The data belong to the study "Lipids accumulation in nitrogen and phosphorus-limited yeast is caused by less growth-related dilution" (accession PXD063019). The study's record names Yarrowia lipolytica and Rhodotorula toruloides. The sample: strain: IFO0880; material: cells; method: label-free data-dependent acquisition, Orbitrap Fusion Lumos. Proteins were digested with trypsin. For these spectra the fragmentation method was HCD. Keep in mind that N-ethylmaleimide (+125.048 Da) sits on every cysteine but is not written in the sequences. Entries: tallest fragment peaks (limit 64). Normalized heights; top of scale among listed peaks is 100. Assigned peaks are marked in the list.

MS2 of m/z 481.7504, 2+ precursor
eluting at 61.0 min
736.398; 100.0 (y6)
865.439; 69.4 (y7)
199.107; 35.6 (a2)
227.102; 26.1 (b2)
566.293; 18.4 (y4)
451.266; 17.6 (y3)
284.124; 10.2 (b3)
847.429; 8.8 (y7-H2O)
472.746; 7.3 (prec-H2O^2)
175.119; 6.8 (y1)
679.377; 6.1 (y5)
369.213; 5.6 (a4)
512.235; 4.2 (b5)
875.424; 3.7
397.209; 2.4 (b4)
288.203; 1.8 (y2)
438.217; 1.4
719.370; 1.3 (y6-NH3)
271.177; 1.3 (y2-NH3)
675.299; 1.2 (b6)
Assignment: PEGIDYLR
Estimated confidence: near certain
Monoisotopic mass: 961.4869 Da | Precursor mass error: -0.7 ppm | Cleavages seen: 7 of 7 | Neutral mass: 961.486 Da | Termini: one end was not made by the enzyme | Order not fixed by the main ion series: none